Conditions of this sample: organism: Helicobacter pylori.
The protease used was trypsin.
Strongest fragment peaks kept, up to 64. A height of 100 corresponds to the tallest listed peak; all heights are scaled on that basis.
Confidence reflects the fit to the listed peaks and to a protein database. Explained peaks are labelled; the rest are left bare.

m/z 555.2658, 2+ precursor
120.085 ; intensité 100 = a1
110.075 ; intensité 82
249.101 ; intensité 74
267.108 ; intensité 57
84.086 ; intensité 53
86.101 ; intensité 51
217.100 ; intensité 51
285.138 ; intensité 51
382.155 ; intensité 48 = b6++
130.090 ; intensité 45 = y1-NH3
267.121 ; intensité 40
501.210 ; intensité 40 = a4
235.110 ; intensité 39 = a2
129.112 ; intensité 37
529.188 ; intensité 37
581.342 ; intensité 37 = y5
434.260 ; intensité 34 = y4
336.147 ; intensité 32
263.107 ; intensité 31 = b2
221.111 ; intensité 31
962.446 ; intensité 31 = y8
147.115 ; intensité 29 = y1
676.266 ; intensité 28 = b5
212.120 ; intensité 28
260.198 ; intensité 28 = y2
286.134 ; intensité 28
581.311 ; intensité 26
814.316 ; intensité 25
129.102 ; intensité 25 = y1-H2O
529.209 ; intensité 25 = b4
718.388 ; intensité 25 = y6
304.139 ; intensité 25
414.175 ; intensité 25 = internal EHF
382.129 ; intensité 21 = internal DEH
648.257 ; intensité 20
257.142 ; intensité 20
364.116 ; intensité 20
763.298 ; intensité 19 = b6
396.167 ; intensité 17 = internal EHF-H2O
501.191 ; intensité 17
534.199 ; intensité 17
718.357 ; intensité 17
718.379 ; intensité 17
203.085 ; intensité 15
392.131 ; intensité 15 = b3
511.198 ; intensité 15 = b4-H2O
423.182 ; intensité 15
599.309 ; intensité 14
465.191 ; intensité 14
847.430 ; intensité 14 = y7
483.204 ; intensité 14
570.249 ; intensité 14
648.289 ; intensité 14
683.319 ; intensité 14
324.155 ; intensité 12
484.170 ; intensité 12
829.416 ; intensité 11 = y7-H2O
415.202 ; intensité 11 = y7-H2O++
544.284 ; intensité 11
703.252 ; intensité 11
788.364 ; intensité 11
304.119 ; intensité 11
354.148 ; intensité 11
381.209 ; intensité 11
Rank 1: FDEHFSSLK, confident, 99%
PTMs: none | Theoretical neutral mass: 1108.5189 Da | Mass error: -1.7 ppm | Share of listed intensity explained: 40% | Bond coverage: 8 of 8 | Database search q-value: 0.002 | Precursor neutral mass: 1108.517 Da | Order not fixed by the main ion series: none